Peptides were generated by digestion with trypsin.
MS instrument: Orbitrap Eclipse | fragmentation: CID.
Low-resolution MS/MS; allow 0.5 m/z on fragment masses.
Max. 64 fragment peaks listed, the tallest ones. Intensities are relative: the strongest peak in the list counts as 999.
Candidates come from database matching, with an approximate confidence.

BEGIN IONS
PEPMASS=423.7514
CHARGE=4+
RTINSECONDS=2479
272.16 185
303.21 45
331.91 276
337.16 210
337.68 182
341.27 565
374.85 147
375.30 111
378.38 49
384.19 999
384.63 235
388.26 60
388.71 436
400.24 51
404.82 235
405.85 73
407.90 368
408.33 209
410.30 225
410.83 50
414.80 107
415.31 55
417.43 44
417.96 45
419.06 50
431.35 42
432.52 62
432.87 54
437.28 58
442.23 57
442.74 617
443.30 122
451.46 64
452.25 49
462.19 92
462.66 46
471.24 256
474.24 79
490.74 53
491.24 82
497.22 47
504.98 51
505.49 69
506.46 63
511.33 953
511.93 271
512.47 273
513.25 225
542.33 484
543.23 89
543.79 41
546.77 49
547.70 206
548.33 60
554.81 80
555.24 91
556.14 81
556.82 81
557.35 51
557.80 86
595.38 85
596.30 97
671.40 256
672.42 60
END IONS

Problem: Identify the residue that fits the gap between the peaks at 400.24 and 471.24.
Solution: The gap is 71.00, which matches alanine (A), residue mass 71.04.

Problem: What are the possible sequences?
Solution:
#1 [+304.2071]-FK[+304.2071]HEAAQPR - 99%

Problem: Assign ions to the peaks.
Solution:
272.16 y_2
384.19 b_4^3
400.24 y_3
404.82 y_7^2
442.74 b_2^2
471.24 y_4
511.33 b_3^2
542.33 y_5
543.23 y_5 iso1
671.40 y_6
672.42 y_6 iso1

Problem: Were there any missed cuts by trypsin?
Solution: 1 altogether: after K2.

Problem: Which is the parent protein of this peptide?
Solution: Phosphatase (KY5_4167, A0A291QCK8), residues 367 to 375; number of other genes with the same peptide: 1.

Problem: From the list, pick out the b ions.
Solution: b2, b3 and b4.